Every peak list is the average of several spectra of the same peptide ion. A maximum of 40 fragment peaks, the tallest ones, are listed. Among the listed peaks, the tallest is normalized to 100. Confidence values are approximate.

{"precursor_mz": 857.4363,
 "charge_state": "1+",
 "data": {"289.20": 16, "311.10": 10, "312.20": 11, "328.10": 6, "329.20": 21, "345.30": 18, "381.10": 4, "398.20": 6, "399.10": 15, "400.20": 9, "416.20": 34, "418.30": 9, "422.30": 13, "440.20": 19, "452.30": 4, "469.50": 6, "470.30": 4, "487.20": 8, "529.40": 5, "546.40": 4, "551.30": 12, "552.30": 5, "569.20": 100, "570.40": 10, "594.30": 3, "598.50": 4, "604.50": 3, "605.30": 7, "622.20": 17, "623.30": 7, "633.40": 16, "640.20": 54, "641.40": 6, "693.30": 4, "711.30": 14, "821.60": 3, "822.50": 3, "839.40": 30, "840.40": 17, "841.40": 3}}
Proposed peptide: Q[Gln->pyro-Glu]ISQEAAK [0.99]
Bond coverage: 6 of 7
Species: Escherichia coli
Marked peaks: 289.20: y3 +AAK, 418.30: y4 +E, 633.40: y6 +SQ, 312.20: b3 +Q[Gln->pyro-Glu]IS, 440.20: b4 +Q, 569.20: b5 +E, 640.20: b6 +A, 711.30: b7 +A, 422.30: b4-H2O, 551.30: b5-H2O, 622.20: b6-H2O, 693.30: b7-H2O, 839.40: precursor-H2O, 552.30: b5-H2O isotope, 623.30: b6-H2O isotope

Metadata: Derived from Escherichia coli. Method used for fragmentation: CID. Fragment masses are of low resolution, good to about 0.5 m/z.